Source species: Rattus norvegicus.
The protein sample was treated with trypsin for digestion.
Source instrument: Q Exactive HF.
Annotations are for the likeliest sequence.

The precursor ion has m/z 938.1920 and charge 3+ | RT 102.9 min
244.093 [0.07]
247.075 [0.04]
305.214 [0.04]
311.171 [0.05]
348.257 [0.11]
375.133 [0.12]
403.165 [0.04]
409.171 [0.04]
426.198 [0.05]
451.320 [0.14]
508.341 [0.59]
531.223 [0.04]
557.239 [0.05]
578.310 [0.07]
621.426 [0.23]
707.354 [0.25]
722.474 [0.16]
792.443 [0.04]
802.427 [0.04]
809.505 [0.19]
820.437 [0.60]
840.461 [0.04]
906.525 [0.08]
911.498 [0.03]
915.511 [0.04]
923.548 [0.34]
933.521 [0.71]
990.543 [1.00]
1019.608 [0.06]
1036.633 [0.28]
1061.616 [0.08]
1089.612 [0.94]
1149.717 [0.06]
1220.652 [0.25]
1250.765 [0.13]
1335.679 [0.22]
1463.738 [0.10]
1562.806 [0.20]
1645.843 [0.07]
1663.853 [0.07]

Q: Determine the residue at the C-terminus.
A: Lysine [K].

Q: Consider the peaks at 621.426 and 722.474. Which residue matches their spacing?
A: Measured gap 101.048 versus residue mass 101.048: a match to threonine (T).

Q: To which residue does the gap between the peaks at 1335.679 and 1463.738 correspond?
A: It works out to 128.059, which fits glutamine (Q) (residue mass 128.059).

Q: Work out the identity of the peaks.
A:
244.093: DQ internal
247.075: MD internal
305.214: cleaved tag
375.133: MDQ internal
403.165: GVMD internal
451.320: y1
508.341: y2
578.310: b3
621.426: y3
707.354: b4
722.474: y4
792.443: a5
802.427: b5-H2O
809.505: y5
820.437: b5
906.525: y6-NH3
915.511: b6-H2O
923.548: y6
933.521: b6
990.543: b7
1019.608: y7-NH3
1036.633: y7
1061.616: a8
1089.612: b8
1149.717: y8
1220.652: b9
1250.765: y9
1335.679: b10
1463.738: b11
1562.806: b12
1645.843: b13-H2O
1663.853: b13

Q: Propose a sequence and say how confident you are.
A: (tmtpro)-GTDELLGVMDQVTIINSTLGK(tmtpro) - 99%

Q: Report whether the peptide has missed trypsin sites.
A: No site was missed.